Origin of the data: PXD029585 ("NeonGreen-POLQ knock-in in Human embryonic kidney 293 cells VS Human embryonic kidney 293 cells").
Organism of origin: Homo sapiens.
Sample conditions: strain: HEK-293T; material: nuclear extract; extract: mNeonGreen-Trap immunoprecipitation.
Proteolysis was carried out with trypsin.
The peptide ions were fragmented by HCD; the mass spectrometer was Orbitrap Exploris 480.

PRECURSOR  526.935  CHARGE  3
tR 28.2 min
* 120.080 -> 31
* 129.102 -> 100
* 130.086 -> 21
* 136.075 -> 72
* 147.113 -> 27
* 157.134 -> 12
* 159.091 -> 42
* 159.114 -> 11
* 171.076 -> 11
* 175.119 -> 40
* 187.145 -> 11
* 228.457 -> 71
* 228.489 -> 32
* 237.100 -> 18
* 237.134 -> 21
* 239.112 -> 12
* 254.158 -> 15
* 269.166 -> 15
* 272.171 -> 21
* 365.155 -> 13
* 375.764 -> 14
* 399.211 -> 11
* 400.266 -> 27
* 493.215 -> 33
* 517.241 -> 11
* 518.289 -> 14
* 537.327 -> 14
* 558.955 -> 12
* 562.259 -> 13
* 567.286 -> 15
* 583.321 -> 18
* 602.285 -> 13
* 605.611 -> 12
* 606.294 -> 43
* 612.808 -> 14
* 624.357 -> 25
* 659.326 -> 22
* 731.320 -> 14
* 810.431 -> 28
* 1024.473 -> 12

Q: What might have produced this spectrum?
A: [Acetyl]-GHQQLYWSHPRK, 0.99

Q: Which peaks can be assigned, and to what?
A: y1-H2O+ = 129.102, y1-NH3+ = 130.086, Y immonium = 136.075, y1+ = 147.113, W immonium = 159.091, b2+ = 237.100, y4++ = 269.166, b3+ = 365.155, y3+ = 400.266, b4+ = 493.215, y4+ = 537.327, b5+ = 606.294, y5+ = 624.357, y6+ = 810.431, b8-H2O+ = 1024.473

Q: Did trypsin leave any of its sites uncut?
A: Missed after R11; count 1.

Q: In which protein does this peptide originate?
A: Small ribosomal subunit protein uS14 (RPS29, P62273), residues 2 to 13.

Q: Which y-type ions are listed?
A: y1, y3, y4, y5 and y6.

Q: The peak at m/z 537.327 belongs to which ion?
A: m/z 537.327 is assigned as y4+, that is, the last 4 residues (HPRK), charge 1+.